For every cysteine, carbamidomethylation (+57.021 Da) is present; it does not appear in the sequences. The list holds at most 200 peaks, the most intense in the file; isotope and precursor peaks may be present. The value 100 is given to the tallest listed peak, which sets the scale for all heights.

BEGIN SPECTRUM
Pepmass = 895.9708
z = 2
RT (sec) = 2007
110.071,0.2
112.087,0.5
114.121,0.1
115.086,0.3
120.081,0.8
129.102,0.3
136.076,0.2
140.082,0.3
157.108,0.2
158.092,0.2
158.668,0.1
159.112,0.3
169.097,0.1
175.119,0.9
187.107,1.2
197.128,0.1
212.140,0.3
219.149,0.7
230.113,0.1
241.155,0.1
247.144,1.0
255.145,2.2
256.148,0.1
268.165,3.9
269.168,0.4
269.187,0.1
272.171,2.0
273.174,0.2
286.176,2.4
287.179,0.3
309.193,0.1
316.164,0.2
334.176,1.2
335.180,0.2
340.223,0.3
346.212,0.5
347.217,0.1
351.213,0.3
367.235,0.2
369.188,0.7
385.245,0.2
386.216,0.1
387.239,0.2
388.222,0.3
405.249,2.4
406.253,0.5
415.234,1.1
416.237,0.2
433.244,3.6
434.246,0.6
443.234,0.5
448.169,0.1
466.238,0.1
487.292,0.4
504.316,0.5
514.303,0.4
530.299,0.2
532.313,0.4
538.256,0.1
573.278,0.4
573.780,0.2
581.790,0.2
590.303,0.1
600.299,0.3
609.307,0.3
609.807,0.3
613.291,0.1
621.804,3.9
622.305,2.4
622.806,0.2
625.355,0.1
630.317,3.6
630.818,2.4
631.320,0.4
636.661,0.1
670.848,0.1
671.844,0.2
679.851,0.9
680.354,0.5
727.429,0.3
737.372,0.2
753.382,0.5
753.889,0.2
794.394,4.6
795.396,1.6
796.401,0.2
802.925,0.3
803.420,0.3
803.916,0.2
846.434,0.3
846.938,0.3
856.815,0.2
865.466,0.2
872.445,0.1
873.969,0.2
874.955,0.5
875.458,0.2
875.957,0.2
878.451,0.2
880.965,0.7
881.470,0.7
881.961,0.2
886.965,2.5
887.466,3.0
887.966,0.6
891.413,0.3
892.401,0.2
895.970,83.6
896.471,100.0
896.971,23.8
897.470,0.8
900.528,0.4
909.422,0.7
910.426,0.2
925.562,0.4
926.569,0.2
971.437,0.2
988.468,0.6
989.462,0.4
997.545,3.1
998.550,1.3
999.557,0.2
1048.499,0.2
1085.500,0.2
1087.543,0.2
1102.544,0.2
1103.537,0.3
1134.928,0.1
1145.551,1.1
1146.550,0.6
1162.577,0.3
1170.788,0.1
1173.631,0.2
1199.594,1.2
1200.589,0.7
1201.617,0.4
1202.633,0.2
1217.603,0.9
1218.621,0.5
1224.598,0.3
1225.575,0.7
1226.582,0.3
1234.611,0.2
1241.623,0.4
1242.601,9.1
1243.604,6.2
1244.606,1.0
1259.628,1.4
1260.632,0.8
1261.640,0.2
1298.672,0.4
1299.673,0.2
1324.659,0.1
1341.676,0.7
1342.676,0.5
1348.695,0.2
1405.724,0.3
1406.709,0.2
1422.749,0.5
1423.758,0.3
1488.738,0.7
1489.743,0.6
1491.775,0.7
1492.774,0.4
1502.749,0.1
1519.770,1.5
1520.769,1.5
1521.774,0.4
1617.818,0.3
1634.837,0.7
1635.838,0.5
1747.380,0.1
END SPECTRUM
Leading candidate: VSVFVPPRDGFFGNPR
Probability correct: 99%
Modifications: none
Molecular formula: C84H123N23O21
Precursor mass error: +0.4 ppm
Backbone bonds with an ion: 14 of 15
Precursor neutral mass: 1789.927 Da
Explained peaks:
parent^2 iso1 896.471
parent^2 895.970
parent^2 iso2 896.971
y_11-17 1242.601
y_11-17 iso1 1243.604
y_7 794.394
y_11-17^2 621.804
b_3-18 268.165
b_4 433.244
y_11^2 630.317
b_9 997.545
parent-18^2 iso1 887.466
parent-18^2 886.965
b_3 286.176
y_11-17^2 iso1 622.305
y_11^2 iso1 630.818
a_4 405.249
y_2-17 255.145
y_2 272.171
y_7 iso1 795.396
b_14 1519.770
b_14 iso1 1520.769
y_11 1259.628
b_9 iso1 998.550
b_2 187.107
internal SVF 334.176
b_4-18 415.234
y_10-17 1145.551
internal VF 247.144
y_11-17 iso2 1244.606
y_1 175.119
y_12^2 679.851
y_11 iso1 1260.632
parent^2 iso3 897.470
F immonium 120.081
y_3-17 369.188
internal VF-28 219.149
y_12-17 1341.676
y_13-17 1488.738
y_8 909.422
a_14 1491.775
b_4 iso1 434.246
y_10-17 iso1 1146.550
parent-18^2 iso2 887.966
y_13-17 iso1 1489.743
y_13^2 753.382
y_12-17 iso1 1342.676
a_5 504.316
R-17 immonium 112.087
y_4 443.234
internal VFV 346.212
y_12^2 iso1 680.354
a_4 iso1 406.253
b_5 532.313
y_11^2 iso2 631.320
b_5-18 514.303
y_11-18 1241.623
b_3-18 iso1 269.168
y_5-17 573.278
b_14 iso2 1521.774
a_14 iso1 1492.774
y_15^2 iso1 846.938
y_14^2 802.925
b_3 iso1 287.179
y_8-18 891.413
y_15^2 846.434
internal PPR 351.213
b_13 1405.724
y_14^2 iso1 803.420
a_2 159.112
y_10 1162.577
y_8 iso1 910.426
y_7 iso2 796.401
y_13^2 iso1 753.889
b_4-18 iso1 416.237
y_11-17^2 iso2 622.806
y_8-17 892.401
internal SVF iso1 335.180
y_11 iso2 1261.640
y_6 737.372
y_1-18 157.108
y_1-17 158.092
y_10^2 581.790
internal SVF-18 316.164
y_9-17 1048.499
y_2 iso1 273.174
b_12 1348.695
b_9 iso2 999.557
y_14^2 iso2 803.916
y_3 386.216
internal VP 197.128
b_14-17 1502.749
y_2-17 iso1 256.148
y_5 590.303
y_12-18^2 670.848
b_2-18 169.097
internal PPRD 466.238
internal VFV iso1 347.217

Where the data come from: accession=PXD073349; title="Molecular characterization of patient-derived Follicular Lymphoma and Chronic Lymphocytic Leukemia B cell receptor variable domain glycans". Taxonomy: Homo sapiens. Sample details: material: B cell receptor immunoglobulin (gel band); isotype: IgM. Enzyme: trypsin. Spectra were acquired on Orbitrap Exploris 480.